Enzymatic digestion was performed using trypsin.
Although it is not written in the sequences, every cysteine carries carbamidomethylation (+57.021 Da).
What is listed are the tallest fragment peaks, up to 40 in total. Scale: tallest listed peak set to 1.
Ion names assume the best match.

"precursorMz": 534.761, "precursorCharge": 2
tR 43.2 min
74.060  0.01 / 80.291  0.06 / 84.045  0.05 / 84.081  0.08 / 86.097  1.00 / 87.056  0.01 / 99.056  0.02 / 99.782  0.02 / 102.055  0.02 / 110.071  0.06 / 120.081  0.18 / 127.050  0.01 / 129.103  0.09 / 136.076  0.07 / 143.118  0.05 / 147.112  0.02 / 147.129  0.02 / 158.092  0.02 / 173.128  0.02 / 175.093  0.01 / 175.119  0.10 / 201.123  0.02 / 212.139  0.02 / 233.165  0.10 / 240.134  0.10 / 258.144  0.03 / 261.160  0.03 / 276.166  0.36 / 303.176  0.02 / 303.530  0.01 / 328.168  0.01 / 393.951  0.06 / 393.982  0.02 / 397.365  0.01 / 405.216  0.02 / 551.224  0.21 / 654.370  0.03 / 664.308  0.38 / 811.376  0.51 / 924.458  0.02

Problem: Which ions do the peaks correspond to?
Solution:
  175.119 y1 +R
  276.166 y2 +T
  551.224 y4 +CD
  664.308 y5 +L
  811.376 y6 +F
  924.458 y7 +I
  258.144 b3 +GSI
  405.216 b4 +F
  158.092 y1-NH3
  127.050 b2-H2O
  240.134 b3-H2O
  173.128 internal SI-CO
  201.123 internal SI
  233.165 internal IF-CO
  261.160 internal IF
  74.060 T immonium
  86.097 L/I immonium
  120.081 F immonium

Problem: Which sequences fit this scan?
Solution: GSIFLCDTR, probability 99%

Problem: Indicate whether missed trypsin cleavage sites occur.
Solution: No missed sites.

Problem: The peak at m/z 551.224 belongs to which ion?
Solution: The m/z 551.224 peak is y4, meaning the last 4 residues (CDTR), charge 1+.

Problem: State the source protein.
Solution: Serine/threonine-protein phosphatase 2A 55 kDa regulatory subunit B (A0A3Q0KG74), residues 264 to 272 (other genes whose proteins hold it: 2).